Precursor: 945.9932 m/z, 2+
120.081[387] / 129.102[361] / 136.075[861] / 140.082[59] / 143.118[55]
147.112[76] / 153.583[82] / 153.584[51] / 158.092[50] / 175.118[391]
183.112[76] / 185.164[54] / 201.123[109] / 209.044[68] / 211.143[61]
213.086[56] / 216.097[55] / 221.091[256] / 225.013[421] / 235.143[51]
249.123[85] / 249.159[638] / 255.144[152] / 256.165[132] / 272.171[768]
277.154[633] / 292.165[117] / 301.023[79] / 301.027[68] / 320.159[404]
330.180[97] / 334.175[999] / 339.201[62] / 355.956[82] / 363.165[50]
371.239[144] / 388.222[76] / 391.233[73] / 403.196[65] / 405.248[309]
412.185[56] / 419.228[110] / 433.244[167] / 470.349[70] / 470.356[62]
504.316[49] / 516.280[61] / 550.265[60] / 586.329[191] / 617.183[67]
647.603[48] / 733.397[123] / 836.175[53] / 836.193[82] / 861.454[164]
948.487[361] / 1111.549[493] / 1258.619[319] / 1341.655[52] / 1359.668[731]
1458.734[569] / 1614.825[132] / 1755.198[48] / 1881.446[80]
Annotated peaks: imm F = 120.081 | imm Y = 136.075 | y1-NH3 = 158.092 | y1 = 175.118 | int VT-H2O = 183.112 | int VT = 201.123 | int SQ = 216.097 | int YG = 221.091 | int TF = 249.123 | a2 = 249.159 | y2-NH3 = 255.144 | int GVV = 256.165 | y2 = 272.171 | b2 = 277.154 | int YGV = 320.159 | b3 = 334.175 | int SQF = 363.165 | y3 = 371.239 | a4 = 405.248 | int TFY = 412.185 | int YGVV = 419.228 | b4 = 433.244 | y5 = 586.329 | y6 = 733.397 | y7 = 861.454 | y8 = 948.487 | y9 = 1111.549 | y10 = 1258.619 | y11-H2O = 1341.655 | y11 = 1359.668 | y12 = 1458.734 | y14 = 1614.825
Proposed peptides: {"IYGVVTFYSQFSQVPR": "99%"}
Molecular formula: C90H131N21O24; Mass error: +2.3 ppm; Share of listed intensity explained: 78%; Bond coverage: 13 of 15; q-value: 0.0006

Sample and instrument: Organisms in this study: Candidatus Kuenenia stuttgartensis and Candidatus Brocadia sapporoensis. Sample details: material: enrichment culture biomass. Protease: trypsin. Tandem mass spectra were obtained on Q Exactive by means of HCD fragmentation.